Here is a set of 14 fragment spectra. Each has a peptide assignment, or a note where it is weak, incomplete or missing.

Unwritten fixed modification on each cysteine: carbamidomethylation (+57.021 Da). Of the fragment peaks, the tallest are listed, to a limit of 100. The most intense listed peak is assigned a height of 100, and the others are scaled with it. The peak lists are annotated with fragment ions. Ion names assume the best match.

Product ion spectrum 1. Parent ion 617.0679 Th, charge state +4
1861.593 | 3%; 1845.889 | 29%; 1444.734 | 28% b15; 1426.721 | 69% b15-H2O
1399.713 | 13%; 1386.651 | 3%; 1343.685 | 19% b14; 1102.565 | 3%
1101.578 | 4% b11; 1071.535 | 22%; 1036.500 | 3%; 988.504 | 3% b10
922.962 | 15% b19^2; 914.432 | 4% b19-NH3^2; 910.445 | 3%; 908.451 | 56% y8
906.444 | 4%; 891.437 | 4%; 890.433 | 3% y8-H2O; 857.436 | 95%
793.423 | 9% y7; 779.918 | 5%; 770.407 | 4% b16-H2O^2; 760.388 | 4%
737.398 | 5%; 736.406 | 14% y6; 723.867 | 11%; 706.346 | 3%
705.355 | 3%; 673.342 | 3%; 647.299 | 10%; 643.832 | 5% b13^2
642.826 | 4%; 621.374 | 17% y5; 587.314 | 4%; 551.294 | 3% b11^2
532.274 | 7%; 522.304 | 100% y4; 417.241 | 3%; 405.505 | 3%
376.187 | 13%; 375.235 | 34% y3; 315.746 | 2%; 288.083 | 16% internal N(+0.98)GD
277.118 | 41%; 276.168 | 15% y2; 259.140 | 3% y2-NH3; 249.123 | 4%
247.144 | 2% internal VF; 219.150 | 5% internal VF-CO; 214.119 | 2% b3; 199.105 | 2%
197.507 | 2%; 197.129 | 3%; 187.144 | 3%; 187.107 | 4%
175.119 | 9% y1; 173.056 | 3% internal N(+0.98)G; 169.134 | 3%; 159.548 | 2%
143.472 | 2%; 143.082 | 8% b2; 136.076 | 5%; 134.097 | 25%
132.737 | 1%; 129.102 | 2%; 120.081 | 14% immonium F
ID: AAATNALTHHIANGTLN(+0.98)GDVFVTR (highly likely)
Mods: deamidation on N17; Mass error: -1.4 ppm; Share of listed intensity explained: 57%; Backbone bonds with an ion: 15 of 23; Observed mass: 2464.242 Da

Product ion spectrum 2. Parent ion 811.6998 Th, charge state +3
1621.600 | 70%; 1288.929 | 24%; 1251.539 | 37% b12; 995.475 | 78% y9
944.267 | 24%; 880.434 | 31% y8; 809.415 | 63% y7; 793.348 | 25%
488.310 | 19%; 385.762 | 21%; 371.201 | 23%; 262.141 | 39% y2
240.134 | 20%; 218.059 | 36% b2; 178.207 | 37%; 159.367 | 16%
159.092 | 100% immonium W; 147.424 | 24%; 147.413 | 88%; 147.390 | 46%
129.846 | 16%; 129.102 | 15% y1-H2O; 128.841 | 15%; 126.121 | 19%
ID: GCLPSHADLGDQWDAYVDAVDK with an M+1 precursor (highly likely)
Mods: only the fixed ones; Share of listed intensity explained: 45%; Backbone bonds with an ion: 6 of 21; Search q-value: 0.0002; Observed mass: 2432.078 Da (M+1 peak)

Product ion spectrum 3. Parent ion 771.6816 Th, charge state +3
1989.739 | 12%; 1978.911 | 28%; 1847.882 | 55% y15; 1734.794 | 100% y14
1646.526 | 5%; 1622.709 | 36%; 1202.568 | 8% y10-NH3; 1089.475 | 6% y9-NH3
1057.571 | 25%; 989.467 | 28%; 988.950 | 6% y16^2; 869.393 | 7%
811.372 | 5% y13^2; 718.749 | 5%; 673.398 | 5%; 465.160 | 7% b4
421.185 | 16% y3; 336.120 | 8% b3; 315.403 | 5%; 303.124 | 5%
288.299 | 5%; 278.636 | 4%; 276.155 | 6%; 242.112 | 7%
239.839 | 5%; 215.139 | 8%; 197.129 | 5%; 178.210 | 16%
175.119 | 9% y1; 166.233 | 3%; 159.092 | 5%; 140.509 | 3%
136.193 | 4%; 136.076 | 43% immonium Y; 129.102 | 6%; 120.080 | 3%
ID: DGYEILNCQLRDELGDMDR with an M+1 precursor (highly likely)
Mods: only the fixed ones; Share of listed intensity explained: 52%; Backbone bonds with an ion: 6 of 18; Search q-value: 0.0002; Observed mass: 2312.023 Da (M+1 peak)

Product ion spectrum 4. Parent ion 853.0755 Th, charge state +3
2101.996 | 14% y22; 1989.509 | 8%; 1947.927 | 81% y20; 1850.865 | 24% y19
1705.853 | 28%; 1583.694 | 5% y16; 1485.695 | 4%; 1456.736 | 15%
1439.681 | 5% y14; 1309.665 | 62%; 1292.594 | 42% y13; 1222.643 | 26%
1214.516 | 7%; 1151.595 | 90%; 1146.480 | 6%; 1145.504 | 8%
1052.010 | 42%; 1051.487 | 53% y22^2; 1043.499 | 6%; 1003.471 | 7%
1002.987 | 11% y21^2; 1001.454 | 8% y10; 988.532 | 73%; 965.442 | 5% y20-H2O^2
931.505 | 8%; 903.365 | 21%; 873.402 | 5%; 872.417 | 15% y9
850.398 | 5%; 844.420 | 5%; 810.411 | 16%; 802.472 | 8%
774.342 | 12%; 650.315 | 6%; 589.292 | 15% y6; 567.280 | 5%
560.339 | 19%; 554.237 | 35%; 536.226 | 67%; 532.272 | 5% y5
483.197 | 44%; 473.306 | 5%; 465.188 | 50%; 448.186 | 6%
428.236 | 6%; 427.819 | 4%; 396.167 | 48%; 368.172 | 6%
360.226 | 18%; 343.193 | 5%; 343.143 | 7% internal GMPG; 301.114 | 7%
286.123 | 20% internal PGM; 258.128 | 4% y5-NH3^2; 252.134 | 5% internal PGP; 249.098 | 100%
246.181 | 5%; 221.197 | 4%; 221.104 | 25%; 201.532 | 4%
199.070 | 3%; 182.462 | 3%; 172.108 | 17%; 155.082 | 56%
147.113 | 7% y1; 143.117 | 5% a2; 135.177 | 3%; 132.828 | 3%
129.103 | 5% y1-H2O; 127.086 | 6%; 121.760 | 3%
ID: GIPGMPGPPGISGFPGHEGPEGP(+15.99)QGSK (less likely)
Observed mass: 2556.205 Da

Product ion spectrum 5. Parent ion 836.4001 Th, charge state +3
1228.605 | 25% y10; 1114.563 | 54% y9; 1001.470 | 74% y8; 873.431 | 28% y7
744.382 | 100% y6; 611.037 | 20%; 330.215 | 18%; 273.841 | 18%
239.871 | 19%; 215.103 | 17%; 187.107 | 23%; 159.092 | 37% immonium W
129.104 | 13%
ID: TSN(+0.98)RGYRAADWNLQEPQWTGR (about even) / TSNRGYRAADWN(+0.98)LQEPQWTGR (about even) / TSNRGYRAADWNLQEPQWTGR with an M+1 precursor (less likely)
Observed mass: 2506.178 Da

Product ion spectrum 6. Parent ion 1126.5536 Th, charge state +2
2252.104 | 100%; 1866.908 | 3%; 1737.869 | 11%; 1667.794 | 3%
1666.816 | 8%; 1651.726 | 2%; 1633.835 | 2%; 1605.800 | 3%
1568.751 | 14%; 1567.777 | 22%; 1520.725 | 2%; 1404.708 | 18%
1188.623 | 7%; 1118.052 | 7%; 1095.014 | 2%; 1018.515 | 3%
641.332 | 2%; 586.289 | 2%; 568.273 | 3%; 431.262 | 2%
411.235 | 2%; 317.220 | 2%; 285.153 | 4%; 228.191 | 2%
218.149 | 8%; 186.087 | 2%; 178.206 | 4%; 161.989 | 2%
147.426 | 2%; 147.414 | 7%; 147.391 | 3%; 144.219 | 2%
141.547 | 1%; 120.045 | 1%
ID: no peptide assigned
Observed mass: 2251.093 Da

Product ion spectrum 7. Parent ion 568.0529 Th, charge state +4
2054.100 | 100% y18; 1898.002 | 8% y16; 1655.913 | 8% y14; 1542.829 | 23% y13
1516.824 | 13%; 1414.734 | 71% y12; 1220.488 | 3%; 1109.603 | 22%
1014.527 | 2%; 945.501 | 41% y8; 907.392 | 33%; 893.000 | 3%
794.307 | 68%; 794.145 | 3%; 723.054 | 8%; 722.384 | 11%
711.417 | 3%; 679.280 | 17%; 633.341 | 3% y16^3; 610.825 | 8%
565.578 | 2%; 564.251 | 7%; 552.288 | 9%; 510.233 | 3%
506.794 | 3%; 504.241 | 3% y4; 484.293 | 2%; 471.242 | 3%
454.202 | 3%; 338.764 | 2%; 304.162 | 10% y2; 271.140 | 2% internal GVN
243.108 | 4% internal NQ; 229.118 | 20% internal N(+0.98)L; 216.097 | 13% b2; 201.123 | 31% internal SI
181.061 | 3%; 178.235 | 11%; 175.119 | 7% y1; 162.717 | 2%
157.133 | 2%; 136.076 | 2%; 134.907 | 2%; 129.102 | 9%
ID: SQGVNQLKPTRN(+0.98)LQSIAEER (more likely than not) / SQGVNQLKPTRNLQ(+0.98)SIAEER (less likely)
Observed mass: 2268.182 Da

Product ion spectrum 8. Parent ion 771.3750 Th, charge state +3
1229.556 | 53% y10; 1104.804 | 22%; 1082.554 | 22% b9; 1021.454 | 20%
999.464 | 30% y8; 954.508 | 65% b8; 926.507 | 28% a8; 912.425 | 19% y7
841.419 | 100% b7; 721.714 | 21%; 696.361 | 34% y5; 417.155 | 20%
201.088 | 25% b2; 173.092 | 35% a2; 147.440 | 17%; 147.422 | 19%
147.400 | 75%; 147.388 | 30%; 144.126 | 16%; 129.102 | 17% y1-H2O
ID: AEQIRDQIQETSSEYEKEK with an M+1 precursor (highly likely)
Mods: none; Share of listed intensity explained: 64%; Backbone bonds with an ion: 7 of 18; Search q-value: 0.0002; Observed mass: 2311.103 Da (M+1 peak)

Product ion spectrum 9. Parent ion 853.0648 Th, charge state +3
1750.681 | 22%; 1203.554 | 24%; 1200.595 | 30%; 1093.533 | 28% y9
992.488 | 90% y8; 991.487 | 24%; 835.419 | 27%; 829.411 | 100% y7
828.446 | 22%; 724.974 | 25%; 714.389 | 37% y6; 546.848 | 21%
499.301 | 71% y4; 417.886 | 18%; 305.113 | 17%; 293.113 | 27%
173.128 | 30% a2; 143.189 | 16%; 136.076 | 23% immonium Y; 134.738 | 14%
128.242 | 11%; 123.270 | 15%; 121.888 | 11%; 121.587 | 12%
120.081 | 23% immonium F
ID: SLSSLVDNSNNFGETYN(+0.98)NTPNLR (about even)
Observed mass: 2556.173 Da

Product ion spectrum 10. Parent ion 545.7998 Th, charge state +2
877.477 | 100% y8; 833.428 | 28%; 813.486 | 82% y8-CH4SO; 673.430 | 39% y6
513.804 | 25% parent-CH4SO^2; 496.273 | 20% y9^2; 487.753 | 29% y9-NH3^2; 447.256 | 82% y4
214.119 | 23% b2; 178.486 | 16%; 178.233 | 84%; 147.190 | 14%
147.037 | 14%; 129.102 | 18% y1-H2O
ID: VNGM(+15.99)LLN(+0.98)GKK (more likely than not)
Observed mass: 1089.585 Da

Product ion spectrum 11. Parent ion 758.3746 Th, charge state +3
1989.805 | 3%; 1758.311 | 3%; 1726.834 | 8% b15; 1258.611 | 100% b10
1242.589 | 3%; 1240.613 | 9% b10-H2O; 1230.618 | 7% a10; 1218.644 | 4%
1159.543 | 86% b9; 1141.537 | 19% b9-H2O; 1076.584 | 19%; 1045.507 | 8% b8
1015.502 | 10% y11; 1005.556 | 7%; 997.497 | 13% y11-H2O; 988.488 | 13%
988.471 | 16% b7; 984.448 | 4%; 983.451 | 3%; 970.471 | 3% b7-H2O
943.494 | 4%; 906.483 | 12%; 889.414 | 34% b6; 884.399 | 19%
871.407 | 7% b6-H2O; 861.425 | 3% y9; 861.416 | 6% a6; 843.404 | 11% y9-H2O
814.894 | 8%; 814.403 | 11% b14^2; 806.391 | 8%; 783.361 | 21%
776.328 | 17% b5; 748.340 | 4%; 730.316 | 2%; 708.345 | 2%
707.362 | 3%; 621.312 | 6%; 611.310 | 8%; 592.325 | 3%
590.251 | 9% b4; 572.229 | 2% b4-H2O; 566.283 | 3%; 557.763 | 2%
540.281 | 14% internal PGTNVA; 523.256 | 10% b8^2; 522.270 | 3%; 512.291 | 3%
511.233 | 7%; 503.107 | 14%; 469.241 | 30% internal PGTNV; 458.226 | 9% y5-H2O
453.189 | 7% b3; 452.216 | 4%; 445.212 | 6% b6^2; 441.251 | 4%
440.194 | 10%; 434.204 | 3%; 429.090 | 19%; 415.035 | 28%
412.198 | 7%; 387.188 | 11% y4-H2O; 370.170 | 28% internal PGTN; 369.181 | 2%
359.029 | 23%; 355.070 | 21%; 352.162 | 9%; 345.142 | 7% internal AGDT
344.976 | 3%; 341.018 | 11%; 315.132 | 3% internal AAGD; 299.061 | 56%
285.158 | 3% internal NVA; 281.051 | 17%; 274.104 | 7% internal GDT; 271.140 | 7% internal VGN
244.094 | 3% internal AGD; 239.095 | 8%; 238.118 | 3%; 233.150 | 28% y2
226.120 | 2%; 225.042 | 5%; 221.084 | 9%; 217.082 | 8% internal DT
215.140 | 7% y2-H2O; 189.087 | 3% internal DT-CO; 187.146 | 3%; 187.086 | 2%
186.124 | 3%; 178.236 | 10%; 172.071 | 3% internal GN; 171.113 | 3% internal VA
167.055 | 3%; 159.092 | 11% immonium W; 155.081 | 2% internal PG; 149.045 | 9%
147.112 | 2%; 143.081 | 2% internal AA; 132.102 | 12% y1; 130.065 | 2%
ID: EWHHWLVGNVPGTNVAAGDTL (almost certain)
Mods: none; Mass error: -0.2 ppm; Share of listed intensity explained: 56%; Backbone bonds with an ion: 13 of 20; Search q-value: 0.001; Observed mass: 2272.102 Da

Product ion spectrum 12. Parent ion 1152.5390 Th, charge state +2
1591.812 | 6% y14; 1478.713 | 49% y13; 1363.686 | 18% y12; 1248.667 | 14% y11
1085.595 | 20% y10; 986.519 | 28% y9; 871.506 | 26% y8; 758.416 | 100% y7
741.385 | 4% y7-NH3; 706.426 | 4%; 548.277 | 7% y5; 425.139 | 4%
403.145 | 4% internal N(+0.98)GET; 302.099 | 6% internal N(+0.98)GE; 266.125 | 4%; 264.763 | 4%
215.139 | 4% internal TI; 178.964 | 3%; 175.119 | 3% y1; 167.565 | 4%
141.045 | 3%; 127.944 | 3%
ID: FYN(+0.98)GETIDDYVDIPLSQASR (highly likely)
Mods: deamidation on N3; Mass error: +1.8 ppm; Share of listed intensity explained: 91%; Backbone bonds with an ion: 10 of 19; Observed mass: 2303.063 Da

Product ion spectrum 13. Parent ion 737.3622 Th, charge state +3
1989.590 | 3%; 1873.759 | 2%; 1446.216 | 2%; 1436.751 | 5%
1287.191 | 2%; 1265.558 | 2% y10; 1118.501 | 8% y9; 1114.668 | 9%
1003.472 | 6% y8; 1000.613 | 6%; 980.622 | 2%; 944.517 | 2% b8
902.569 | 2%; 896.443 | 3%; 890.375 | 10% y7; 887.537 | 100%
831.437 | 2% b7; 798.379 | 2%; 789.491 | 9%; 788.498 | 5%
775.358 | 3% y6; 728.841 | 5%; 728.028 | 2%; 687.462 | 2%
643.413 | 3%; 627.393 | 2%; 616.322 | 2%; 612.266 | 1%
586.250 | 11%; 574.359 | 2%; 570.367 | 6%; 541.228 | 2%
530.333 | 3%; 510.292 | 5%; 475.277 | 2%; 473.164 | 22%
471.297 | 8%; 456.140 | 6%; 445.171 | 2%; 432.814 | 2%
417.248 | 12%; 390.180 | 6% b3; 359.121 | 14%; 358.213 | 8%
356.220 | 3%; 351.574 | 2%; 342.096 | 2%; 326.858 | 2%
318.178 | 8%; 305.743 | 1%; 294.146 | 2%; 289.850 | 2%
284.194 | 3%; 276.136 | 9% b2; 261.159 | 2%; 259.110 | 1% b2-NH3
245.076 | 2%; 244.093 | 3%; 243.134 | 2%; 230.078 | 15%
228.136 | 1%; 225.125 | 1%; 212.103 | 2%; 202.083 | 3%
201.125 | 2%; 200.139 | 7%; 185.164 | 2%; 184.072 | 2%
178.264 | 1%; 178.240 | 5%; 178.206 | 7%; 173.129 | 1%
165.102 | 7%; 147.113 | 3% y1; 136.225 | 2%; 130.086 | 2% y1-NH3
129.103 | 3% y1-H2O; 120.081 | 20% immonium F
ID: FQNIAKEIFDLDENEQQK with an M+1 precursor (almost certain)
Mods: none; Share of listed intensity explained: 17%; Backbone bonds with an ion: 9 of 17; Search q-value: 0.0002; Observed mass: 2209.065 Da (M+1 peak)

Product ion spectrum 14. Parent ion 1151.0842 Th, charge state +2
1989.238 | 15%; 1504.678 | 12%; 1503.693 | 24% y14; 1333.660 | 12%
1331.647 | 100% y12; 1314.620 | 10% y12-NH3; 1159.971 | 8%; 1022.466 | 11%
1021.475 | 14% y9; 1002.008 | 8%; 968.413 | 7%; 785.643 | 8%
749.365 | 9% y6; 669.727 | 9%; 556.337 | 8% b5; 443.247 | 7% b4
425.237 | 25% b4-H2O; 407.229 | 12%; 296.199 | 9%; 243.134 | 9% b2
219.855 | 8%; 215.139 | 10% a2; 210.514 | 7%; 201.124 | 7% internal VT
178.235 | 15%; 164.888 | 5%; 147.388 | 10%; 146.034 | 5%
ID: ELVTLLQGDPNVSGQHNTSYK with an M+1 precursor (highly likely)
Mods: none; Share of listed intensity explained: 58%; Backbone bonds with an ion: 7 of 20; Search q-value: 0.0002; Observed mass: 2300.154 Da (M+1 peak)

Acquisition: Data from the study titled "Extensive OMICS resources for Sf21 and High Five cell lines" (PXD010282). Species listed for the study: Spodoptera frugiperda and Trichoplusia ni. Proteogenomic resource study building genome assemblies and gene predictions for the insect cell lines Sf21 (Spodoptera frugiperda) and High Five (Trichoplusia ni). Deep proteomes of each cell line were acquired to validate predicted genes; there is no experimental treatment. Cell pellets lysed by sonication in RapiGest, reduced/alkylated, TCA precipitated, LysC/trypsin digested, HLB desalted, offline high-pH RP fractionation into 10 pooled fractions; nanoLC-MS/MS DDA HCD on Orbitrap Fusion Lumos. The sample was digested using trypsin. The peak lists were processed by MaxQuant, which moves fragments of known charge to their 1+ m/z.